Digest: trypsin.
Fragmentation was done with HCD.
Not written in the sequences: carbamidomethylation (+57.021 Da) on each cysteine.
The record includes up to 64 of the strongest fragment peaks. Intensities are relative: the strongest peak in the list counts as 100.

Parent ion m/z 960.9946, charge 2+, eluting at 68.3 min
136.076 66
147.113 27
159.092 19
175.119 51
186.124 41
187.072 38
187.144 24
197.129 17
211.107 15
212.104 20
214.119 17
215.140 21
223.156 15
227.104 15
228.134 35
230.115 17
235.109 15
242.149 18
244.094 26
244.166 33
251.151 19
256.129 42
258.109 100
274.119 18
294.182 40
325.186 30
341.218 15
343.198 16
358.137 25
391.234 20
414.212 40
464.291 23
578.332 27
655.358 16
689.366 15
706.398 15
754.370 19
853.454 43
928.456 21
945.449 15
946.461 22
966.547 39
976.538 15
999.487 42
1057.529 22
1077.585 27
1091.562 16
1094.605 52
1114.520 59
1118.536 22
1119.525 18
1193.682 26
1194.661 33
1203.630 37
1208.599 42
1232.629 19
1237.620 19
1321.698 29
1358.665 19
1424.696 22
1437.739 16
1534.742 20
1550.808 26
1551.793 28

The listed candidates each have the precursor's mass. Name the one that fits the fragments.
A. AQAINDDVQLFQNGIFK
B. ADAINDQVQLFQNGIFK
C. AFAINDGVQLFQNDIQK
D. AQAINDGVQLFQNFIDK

Choice B, ADAINDQVQLFQNGIFK.

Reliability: confident
Matched peaks: 147.113 is y1, 294.182 is y2, 464.291 is y4, 578.332 is y5, 706.398 is y6, 853.454 is y7, 966.547 is y8, 1094.605 is y9, 1193.682 is y10, 1550.808 is y13, 187.072 is b2, 258.109 is b3, 689.366 is y6-NH3, 1077.585 is y9-NH3, 230.115 is a3, 341.218 is internal VQL, 358.137 is internal NDQ